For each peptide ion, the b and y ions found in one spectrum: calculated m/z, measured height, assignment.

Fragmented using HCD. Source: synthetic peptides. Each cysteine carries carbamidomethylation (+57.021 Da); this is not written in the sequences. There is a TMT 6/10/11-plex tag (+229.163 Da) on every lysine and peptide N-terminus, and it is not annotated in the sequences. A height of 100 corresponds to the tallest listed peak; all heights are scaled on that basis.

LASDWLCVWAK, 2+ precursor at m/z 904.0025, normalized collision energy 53
343.2543 (65) <b1>, 376.2757 (20) <y1>, 414.2914 (33) <b2>, 447.3128 (14) <y2>, 501.3234 (14) <b3>,
616.3503 (100) <b4>, 633.3922 (4) <y3>, 802.4297 (12) <b5>, 915.5137 (3) <b6>

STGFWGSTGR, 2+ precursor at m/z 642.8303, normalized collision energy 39
175.1190 (54) <y1>, 232.1404 (14) <y2>, 317.2022 (39) <b1>, 333.1881 (11) <y3>, 418.2499 (15) <b2>,
420.2201 (8) <y4>, 475.2714 (39) <b3>, 477.2416 (24) <y5>, 622.3398 (100) <b4>, 663.3209 (26) <y6>,
808.4191 (28) <b5>, 810.3893 (7) <y7>, 865.4406 (36) <b6>, 867.4108 (23) <y8>, 952.4726 (24) <b7>,
968.4584 (22) <y9>, 1053.5203 (5) <b8>

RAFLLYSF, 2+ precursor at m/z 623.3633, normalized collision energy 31
166.0863 (58) <y1>, 253.1183 (69) <y2>, 359.2341 (37) <b4^2>, 415.7761 (51) <b5^2>, 497.3078 (100) <b6^2>,
540.8238 (78) <b7^2>, 717.4609 (31) <b4>, 830.5450 (82) <b5>, 993.6083 (78) <b6>

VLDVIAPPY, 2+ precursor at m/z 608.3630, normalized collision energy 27
279.1339 (12) <y2>, 329.2386 (1) <b1>, 376.1867 (86) <y3>, 447.2238 (5) <y4>, 557.3496 (7) <b3>,
656.4180 (13) <b4>, 769.5021 (29) <b5>, 840.5392 (100) <b6>

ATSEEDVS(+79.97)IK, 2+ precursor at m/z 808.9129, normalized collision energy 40
301.2073 (67) <b1>, 376.2757 (95) <y1>, 402.2550 (38) <b2>, 489.2870 (23) <b3>, 489.3598 (31) <y2>,
618.3297 (34) <b4>, 747.3722 (28) <b5>, 862.3992 (100) <b6>, 961.4676 (14) <b7>

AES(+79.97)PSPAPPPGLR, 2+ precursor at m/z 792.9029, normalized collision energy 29
175.1190 (21) <y1>, 301.2073 (21) <b1>, 430.2499 (29) <b2>, 442.2773 (6) <y4>, 539.3300 (10) <y5>,
597.2483 (4) <b3>, 636.3828 (49) <y6>, 707.4199 (4) <y7>, 804.4727 (37) <y8>, 891.5047 (4) <y9>,
949.4230 (18) <b7>, 988.5574 (100) <y10>, 1410.6868 (2) <b12>

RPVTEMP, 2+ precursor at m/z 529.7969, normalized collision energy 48
116.0706 (100) <y1>, 247.1111 (7) <y2>, 342.2237 (11) <b4^2>, 386.2713 (28) <b1>, 406.7450 (30) <b5^2>,
483.3241 (2) <b2>, 582.3925 (3) <b3>, 683.4402 (5) <b4>, 812.4828 (13) <b5>

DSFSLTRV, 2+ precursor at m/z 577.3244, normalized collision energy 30
118.0863 (11) <y1>, 274.1874 (5) <y2>, 345.1971 (64) <b1>, 375.2350 (4) <y3>, 432.2292 (14) <b2>,
488.3191 (4) <y4>, 518.7849 (100) <b7^2>, 575.3511 (9) <y5>, 579.2976 (17) <b3>, 666.3297 (33) <b4>,
722.4196 (9) <y6>, 779.4137 (34) <b5>, 809.4516 (34) <y7>, 880.4614 (15) <b6>

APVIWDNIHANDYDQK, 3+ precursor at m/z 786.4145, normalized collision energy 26
301.2073 (36) <b1>, 376.2757 (23) <y1>, 497.3285 (9) <b3>, 504.3343 (55) <y2>, 610.2989 (95) <y8^2>,
610.4125 (41) <b4>, 619.3613 (23) <y3>, 638.3560 (100) <b9^2>, 666.8409 (12) <y9^2>, 673.8746 (73) <b10^2>,
723.8624 (31) <y10^2>, 730.8960 (29) <b11^2>, 782.4246 (47) <y4>, 788.4095 (60) <b12^2>, 796.4919 (9) <b5>,
869.9412 (13) <b13^2>, 874.4155 (8) <y12^2>, 897.4515 (23) <y5>, 911.5188 (37) <b6>, 927.4547 (44) <b14^2>,
930.9575 (4) <y13^2>, 980.4918 (4) <y14^2>, 991.4839 (10) <b15^2>, 1011.4944 (72) <y6>, 1025.5618 (44) <b7>,
1029.0181 (39) <y15^2>, 1082.5316 (75) <y7>, 1138.6458 (64) <b8>, 1219.5905 (36) <y8>